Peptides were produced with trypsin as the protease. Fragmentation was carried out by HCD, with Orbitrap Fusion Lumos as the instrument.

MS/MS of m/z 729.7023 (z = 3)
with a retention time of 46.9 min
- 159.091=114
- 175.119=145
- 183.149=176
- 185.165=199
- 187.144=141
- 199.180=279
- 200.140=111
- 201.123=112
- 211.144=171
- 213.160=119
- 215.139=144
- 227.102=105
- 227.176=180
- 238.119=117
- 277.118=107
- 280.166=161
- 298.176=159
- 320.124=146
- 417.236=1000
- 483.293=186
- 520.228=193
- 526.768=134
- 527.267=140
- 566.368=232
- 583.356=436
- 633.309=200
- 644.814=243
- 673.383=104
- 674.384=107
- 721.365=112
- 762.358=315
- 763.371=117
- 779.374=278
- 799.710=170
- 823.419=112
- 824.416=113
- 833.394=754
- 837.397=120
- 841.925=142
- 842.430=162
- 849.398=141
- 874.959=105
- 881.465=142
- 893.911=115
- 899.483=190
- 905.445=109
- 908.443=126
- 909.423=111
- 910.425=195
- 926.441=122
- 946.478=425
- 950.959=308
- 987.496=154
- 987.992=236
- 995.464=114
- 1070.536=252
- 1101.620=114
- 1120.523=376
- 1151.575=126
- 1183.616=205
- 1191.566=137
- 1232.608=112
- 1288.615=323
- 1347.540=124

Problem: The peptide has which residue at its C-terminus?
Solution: Lysine, symbol K.

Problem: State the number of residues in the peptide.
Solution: 20 amino acid residues.

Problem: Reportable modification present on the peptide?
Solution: Yes (propionamide on C12).

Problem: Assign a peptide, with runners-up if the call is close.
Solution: {"IIANALSSEPAC[+71.0371]LAEIEEDK": 0.90}

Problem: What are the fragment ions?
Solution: 520.228 (y4) | 633.309 (y5) | 762.358 (y6) | 833.394 (y7) | 946.478 (y8) | 1120.523 (y9) | 1191.566 (y10) | 1288.615 (y11) | 644.814 (y11^2) | 227.176 (b2) | 483.293 (b5) | 899.483 (b9) | 881.465 (b9-H2O) | 199.180 (a2) | 527.267 (internal-PAC[+71.0371]LA)

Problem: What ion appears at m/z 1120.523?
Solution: m/z 1120.523 is y9: the last 9 residues (CLAEIEEDK), charge 1+.

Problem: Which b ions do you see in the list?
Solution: b2, b5 and b9.

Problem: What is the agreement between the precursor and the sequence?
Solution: The expected m/z is 729.6998, making the error +3.4 ppm.

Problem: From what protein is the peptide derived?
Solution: DNA-dependent protein kinase catalytic subunit (PRKDC, P78527), residues 3336 to 3355.